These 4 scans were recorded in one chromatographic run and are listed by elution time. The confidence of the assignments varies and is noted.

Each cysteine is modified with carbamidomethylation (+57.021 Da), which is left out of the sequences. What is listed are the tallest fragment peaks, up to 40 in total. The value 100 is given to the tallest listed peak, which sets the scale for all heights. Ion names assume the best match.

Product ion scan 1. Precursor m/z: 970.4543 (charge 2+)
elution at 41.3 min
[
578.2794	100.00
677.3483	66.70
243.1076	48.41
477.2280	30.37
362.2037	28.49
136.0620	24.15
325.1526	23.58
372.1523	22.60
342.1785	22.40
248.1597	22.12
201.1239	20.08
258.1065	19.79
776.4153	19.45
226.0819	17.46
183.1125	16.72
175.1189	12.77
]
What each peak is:
y2 +TK: 248.1597
y3 +N: 362.2037
y4 +D: 477.2280
y5 +T: 578.2794
y6 +V: 677.3483
y7 +V: 776.4153
b3-H2O: 325.1526
a2: 201.1239
int NQ: 243.1076
int QE: 258.1065
int VNQ: 342.1785
int NQE: 372.1523
Possible peptides:
1) EVNQEVQS(ph)GLVVTDNTK (probable)
Formula: C77H131N22O34P
Theoretical neutral mass: 1938.8936 Da
Mass error: +0.2 ppm
Matched intensity: 86%
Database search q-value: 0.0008
Protein's organism: Bacillus subtilis
Measured neutral mass: 1938.894 Da

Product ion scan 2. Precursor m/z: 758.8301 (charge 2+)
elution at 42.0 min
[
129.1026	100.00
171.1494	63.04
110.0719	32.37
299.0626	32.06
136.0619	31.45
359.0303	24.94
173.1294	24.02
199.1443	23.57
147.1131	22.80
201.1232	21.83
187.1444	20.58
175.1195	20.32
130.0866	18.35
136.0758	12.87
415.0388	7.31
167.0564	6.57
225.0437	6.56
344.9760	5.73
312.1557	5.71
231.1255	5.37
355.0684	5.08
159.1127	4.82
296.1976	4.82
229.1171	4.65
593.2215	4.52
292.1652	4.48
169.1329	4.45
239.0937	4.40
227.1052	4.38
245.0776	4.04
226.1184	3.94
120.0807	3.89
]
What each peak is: none made
Possible peptides: not identified
Measured neutral mass: 1515.646 Da

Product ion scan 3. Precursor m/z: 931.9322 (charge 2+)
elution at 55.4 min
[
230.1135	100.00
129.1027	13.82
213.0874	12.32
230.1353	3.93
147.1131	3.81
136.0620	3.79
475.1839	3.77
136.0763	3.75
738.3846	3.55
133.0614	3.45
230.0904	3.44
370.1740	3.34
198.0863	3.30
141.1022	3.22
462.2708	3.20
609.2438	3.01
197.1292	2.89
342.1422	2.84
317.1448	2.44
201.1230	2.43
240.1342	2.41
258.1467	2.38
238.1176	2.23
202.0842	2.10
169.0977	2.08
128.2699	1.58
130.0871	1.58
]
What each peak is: none made
Possible peptides: unknown
Measured neutral mass: 1861.850 Da

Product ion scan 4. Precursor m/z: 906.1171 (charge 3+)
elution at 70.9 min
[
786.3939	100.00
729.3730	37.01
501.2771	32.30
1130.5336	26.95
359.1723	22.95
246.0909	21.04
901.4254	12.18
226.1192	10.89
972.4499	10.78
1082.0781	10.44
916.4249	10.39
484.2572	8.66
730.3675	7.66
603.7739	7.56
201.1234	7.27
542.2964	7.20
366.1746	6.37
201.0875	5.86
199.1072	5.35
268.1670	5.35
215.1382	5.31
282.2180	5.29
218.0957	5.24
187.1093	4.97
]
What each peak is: none made
Possible peptides: not identified
Measured neutral mass: 2715.329 Da

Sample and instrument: Derived from Bacillus subtilis. Conditions of this sample: extract: phosphopeptide enrichment. Digestion was done with trypsin. Which instrument? TripleTOF 5600.